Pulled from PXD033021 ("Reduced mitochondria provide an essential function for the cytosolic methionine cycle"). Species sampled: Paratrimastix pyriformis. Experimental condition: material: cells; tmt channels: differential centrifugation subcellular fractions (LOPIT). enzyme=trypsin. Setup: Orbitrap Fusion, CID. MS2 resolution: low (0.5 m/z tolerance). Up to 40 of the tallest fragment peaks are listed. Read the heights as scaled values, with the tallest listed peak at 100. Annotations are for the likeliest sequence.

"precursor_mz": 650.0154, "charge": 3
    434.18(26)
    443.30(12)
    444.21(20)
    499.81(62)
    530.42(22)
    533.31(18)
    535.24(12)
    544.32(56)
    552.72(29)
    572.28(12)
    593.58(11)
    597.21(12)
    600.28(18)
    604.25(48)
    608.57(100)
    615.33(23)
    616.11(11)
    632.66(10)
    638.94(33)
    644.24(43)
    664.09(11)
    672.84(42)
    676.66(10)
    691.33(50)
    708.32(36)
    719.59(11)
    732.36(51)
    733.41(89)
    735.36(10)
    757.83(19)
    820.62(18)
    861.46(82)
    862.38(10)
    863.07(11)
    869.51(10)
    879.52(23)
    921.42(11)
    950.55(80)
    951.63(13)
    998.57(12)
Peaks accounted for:
434.18,y4
499.81,y9++
533.31,y5
544.32,b7++
604.25,y6
608.57,b8++
644.24,precursor-H2O+++
672.84,b9++
708.32,b10++
732.36,b4
733.41,y7
757.83,b11++
861.46,y8
862.38,y8 isotope
879.52,b5
950.55,b6
951.63,b6 isotope
998.57,y9
ID: (tmt)-IFLEFAHQEAVMAGR [almost certain]
Precursor error: +0.2 ppm; Intensity explained: 69%; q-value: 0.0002; Source protein: Plant auxin-responsive GH3 (PAPYR_1799, A0ABQ8UTE5); Protein positions: 500-514; Protein's organism: Paratrimastix pyriformis; Residues the ladder does not order: I1-E4, M12-R15